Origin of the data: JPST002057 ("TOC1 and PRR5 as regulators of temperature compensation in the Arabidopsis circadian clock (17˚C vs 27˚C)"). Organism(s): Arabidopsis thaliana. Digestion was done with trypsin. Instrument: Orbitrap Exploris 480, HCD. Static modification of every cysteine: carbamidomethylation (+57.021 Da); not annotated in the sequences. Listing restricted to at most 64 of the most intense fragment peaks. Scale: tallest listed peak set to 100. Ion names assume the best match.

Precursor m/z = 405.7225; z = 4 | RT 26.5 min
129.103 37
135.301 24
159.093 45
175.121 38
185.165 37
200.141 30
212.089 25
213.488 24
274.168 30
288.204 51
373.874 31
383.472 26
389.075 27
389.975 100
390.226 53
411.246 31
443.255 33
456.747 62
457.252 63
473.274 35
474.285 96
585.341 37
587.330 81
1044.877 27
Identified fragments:
175.121: y1 +R
288.204: y2 +I
474.285: y3 +W
411.246: y6^2 +IPH
456.747: b7^2
159.093: Imm-W
457.252: b7^2+i
What it could be:
  M[Oxidation]RQNRPIPHWIR (0.90)
Modifications: oxidation on M1 | Calculated monoisotopic mass: 1618.8627 Da | Cleavages seen: 5 of 11 | Order not fixed by the main ion series: M1-P6, P8-H9